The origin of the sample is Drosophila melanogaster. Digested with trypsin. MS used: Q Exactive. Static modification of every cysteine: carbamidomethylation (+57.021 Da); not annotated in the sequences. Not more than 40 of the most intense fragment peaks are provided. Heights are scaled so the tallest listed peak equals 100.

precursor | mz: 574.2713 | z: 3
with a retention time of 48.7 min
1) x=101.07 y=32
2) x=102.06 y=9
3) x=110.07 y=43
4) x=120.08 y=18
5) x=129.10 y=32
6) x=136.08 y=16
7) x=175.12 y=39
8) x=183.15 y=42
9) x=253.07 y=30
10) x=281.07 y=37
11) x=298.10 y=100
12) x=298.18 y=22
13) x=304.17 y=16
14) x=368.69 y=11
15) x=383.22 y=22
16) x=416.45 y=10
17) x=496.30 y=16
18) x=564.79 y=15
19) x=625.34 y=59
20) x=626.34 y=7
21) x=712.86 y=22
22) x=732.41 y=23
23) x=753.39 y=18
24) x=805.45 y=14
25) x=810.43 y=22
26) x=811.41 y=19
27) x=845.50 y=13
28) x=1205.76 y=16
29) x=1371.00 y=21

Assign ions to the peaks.
y1 at 175.12, y3 at 383.22, y4 at 496.30, y5 at 625.34, y6 at 753.39, y7 at 810.43, b2 at 298.10, y5-H2O^2+ at 304.17, y6-NH3^2+ at 368.69, PIS internal at 298.18, imm(Q) at 101.07, imm(E) at 102.06, imm(H) at 110.07

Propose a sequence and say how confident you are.
* CHPISMGQGQEIHAR, probability 0.99

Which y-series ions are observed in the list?
y1, y3, y4, y5, y6 and y7.

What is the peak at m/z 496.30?
The ion observed at m/z 496.30 is y4. It represents the last 4 residues (IHAR), charge 1+.